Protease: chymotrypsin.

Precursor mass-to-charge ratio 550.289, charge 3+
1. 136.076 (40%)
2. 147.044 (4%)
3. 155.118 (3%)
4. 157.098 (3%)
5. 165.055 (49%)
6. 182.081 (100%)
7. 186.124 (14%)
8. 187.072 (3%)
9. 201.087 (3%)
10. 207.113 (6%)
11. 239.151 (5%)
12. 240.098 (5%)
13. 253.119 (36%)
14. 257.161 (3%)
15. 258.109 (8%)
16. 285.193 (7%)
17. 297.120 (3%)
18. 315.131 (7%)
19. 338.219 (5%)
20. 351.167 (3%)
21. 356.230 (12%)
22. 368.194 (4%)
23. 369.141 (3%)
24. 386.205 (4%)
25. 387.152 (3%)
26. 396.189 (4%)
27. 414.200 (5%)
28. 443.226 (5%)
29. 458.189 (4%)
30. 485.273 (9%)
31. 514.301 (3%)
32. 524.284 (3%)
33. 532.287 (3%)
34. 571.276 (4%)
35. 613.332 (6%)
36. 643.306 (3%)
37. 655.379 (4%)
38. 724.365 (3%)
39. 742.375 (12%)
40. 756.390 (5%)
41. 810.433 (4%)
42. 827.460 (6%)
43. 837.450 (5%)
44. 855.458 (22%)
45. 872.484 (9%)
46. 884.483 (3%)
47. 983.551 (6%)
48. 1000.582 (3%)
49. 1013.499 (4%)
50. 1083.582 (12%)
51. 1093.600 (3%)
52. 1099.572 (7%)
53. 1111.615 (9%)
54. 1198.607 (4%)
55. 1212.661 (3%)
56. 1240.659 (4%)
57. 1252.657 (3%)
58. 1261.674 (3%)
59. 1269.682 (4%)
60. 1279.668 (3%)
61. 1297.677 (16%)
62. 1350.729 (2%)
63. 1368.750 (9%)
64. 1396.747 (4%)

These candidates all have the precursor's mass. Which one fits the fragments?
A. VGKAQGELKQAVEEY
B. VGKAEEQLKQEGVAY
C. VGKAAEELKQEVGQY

B

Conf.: confident
Annotation:
y1 +Y	182.081
y2 +A	253.119
b2 +VG	157.098
b3 +K	285.193
b4 +A	356.230
b5 +E	485.273
b7 +EQ	742.375
b8 +L	855.458
b9 +K	983.551
b10 +Q	1111.615
b11 +E	1240.659
b12 +G	1297.677
b13 +V	1396.747
b4-H2O	338.219
b7-H2O	724.365
b8-H2O	837.450
b10-H2O	1093.600
b12-H2O	1279.668
a8	827.460
a11	1212.661
a12	1269.682
a13	1368.750
int(GK)	186.124
int(EG)	187.072
int(AE)	201.087
int(EQ-H2O)	240.098
int(KQ)	257.161
int(EQ)	258.109
int(QEG-H2O)	297.120
int(QEG)	315.131
int(KQE-H2O)	368.194
int(EEQ-H2O)	369.141
int(KQE)	386.205
int(EEQ)	387.152
int(QEGV)	414.200
int(KQEG)	443.226
int(AEEQ)	458.189
imm Y	136.076